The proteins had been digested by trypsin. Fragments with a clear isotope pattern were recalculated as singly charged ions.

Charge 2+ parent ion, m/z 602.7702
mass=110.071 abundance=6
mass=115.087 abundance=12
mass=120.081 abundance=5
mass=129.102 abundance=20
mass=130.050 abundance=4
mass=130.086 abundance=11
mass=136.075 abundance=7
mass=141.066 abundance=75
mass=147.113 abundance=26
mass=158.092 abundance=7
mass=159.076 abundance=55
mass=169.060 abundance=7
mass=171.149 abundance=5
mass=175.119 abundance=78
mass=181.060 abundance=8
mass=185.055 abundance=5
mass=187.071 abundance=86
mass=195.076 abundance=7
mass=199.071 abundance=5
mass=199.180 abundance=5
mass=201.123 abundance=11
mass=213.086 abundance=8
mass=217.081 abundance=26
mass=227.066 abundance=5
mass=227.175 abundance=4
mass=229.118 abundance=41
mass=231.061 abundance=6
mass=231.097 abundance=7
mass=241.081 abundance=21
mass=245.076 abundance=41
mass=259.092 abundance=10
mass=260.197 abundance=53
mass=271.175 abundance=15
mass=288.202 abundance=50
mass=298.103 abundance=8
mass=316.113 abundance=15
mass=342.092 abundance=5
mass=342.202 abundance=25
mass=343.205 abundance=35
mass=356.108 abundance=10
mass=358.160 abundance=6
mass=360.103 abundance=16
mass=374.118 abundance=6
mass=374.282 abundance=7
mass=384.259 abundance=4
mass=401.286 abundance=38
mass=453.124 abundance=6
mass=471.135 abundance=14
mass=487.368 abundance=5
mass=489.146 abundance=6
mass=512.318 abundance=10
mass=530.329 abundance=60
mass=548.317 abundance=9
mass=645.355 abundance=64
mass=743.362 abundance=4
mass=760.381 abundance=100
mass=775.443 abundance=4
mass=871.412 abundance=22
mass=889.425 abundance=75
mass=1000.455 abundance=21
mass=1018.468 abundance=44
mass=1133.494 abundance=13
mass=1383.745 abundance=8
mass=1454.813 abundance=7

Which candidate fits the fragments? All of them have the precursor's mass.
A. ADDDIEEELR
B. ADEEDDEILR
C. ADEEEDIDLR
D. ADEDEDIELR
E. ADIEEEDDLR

Option B: ADEEDDEILR. Matched fragment ions of the b and y series: 5 for A, 11 for B, 8 for C, 9 for D and 5 for E.

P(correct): 99%
Peak assignments:
mz,ion
158.092,y1-NH3
159.076,a2
169.060,b2-H2O
175.119,y1
187.071,b2
199.180,IL-CO internal
217.081,DE-CO internal
227.066,DE-H2O internal
227.175,IL internal
231.061,DD internal
231.097,EE-CO internal
241.081,EE-H2O internal
245.076,DE internal
259.092,EE internal
271.175,y2-NH3
288.202,y2
298.103,b3-H2O
316.113,b3
342.092,EDD-H2O internal
356.108,DEE-H2O internal
358.160,DEI internal
360.103,EDD internal
374.118,DEE internal
384.259,y3-NH3
401.286,y3
489.146,DEED internal
512.318,y4-H2O
530.329,y4
645.355,y5
743.362,y6-NH3
760.381,y6
871.412,y7-H2O
889.425,y7
1000.455,y8-H2O
1018.468,y8
1133.494,y9